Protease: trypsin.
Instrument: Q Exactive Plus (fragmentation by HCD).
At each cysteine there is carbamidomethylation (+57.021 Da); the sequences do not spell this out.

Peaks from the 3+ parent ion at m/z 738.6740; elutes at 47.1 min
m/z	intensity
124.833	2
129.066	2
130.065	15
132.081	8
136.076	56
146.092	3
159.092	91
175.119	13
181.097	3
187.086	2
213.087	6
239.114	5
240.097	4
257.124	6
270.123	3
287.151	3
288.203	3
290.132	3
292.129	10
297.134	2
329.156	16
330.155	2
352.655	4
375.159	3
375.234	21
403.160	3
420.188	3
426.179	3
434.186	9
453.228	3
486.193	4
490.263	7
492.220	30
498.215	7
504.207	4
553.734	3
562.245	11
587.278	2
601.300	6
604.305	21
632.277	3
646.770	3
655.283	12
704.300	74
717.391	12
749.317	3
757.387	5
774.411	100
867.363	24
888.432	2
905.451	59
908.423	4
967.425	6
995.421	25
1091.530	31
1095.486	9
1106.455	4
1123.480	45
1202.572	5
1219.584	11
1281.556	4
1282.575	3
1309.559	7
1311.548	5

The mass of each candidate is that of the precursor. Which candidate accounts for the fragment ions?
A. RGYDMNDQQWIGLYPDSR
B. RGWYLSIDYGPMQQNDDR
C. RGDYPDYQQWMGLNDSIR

RGDYPDYQQWMGLNDSIR, choice C. Ion types: b and y; matched: 3 for A, 1 for B and 24 for C.

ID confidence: secure, 99%
Labelled peaks:
Imm-Y	136.076
Imm-W	159.092
y1	175.119
internal PD	213.087
internal QQ	257.124
y2	288.203
internal YQ	292.129
b3	329.156
b6^2+	352.655
y3	375.234
internal YQQ	420.188
b7^2+	434.186
y8^2+	453.228
y4	490.263
b4	492.220
b8^2+	498.215
internal PDYQ	504.207
b9-17^2+	553.734
b9^2+	562.245
y5-17	587.278
y5	604.305
b10-17^2+	646.770
b10^2+	655.283
b6	704.300
y6	717.391
b12^2+	749.317
y7-17	757.387
y7	774.411
b7	867.363
y8-17	888.432
y8	905.451
a8	967.425
b8	995.421
y9	1091.530
a9	1095.486
b9-17	1106.455
b9	1123.480
y10-17	1202.572
y10	1219.584
a10	1281.556
b10	1309.559